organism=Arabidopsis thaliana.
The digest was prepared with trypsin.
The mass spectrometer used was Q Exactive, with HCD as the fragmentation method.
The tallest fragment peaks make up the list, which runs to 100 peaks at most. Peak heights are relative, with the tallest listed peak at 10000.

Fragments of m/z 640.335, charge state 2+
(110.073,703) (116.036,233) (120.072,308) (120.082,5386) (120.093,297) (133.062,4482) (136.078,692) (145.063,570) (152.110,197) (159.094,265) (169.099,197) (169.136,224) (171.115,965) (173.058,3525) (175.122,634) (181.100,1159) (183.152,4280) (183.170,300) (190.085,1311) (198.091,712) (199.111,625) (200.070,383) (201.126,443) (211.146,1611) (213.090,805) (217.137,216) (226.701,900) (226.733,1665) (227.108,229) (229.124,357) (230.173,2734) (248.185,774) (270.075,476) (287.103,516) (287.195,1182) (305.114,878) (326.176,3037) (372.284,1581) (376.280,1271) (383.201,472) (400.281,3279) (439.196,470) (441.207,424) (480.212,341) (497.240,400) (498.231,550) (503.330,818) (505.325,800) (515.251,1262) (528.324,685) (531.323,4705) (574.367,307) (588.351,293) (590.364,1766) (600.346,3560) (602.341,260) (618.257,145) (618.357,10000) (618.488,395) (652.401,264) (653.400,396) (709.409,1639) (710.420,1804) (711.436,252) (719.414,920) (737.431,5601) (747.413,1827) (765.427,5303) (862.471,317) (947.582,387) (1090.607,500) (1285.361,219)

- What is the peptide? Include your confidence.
  [TMT6plex]-GLMSFPLDGN - very likely, 90%

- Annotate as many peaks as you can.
  y1-NH3 (116.036), imm F (120.082), y1 (133.062), y2-NH3 (173.058), internal PL-CO (183.152), y2 (190.085), internal LD-CO (201.126), internal PL (211.146), internal LD (229.124), intact tag (230.173), y3-H2O (287.103), b1 (287.195), y3 (305.114), internal PLD (326.176), a2 (372.284), internal PLDG (383.201), b2 (400.281), y5-H2O (497.240), y5-NH3 (498.231), a3 (503.330), y5 (515.251), b3 (531.323), a4 (590.364), b4-H2O (600.346), b4 (618.357), a5 (737.431), b5-H2O (747.413), b5 (765.427)

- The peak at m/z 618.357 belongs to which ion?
  The ion b4 accounts for m/z 618.357: the first 4 residues (GLMS), charge 1+.

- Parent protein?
  Beta carbonic anhydrase 1, chloroplastic (BCA1, P27140), residues 235 to 244 (shared; other genes: 8).